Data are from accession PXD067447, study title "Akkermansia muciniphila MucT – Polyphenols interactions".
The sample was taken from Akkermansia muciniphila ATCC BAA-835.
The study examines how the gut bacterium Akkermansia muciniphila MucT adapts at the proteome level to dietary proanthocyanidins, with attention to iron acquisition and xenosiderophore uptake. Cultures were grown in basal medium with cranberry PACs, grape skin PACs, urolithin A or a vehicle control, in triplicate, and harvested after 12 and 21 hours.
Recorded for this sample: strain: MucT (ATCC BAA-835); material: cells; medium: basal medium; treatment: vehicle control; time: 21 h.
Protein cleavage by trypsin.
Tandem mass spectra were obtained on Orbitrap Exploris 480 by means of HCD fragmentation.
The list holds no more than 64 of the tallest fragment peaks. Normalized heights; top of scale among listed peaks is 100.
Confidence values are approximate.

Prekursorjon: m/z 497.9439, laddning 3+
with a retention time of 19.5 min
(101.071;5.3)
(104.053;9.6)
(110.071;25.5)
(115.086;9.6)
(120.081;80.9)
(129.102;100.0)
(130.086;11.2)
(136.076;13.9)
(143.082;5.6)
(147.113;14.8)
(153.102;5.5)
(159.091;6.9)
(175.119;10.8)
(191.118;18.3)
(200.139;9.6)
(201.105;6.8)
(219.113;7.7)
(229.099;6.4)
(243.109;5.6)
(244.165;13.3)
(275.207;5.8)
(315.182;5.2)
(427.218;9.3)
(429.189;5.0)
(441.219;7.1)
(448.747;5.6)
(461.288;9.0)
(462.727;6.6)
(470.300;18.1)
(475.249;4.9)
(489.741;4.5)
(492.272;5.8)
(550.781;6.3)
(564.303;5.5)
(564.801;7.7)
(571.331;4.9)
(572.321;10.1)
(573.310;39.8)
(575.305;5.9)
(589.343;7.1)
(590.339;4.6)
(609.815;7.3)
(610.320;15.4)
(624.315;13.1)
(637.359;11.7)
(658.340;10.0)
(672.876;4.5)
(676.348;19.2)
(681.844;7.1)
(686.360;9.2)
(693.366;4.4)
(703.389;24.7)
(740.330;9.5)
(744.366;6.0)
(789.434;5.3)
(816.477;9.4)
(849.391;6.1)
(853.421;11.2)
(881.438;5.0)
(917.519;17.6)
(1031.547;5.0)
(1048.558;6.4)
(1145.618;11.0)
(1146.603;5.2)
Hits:
#1 FAKPMTLNQWKK - 0.99
Modifications: none | Chemical formula: C70H110N18O16S | Calculated mass: 1490.8068 Da | Share of listed intensity explained: 69% | Cleavages seen: 11 of 11 | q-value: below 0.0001 | Source protein: PDZ domain-containing protein (Amuc_2107, B2UPN8) | Organism: Akkermansia muciniphila
Peaks accounted for: 129.102 y1-18, 120.081 Imm-F, 573.310 y9(2+), 703.389 y5, 676.348 b6, 191.118 a2, 917.519 y7, 147.113 y1, 637.359 y10(2+), 130.086 y1-17, 1145.618 y9, 572.321 y4-17, 658.340 b6-18, 200.139 AK internal, 104.053 Imm-M, 816.477 y6, 686.360 y5-17, 461.288 y3, 219.113 b2, 564.801 y9-17(2+), 589.343 y4, 159.091 Imm-W, 201.105 b2-18, 1048.558 y8, 229.099 PM internal, 575.305 b5, 275.207 y2, 492.272 precursor-17(3+), 243.109 NQ internal, 564.303 y9-18(2+), 789.434 b7, 101.071 Imm-Q, 315.182 WK internal, 429.189 NQW internal, 1031.547 b9, 571.331 y4-18, 672.876 y11(2+)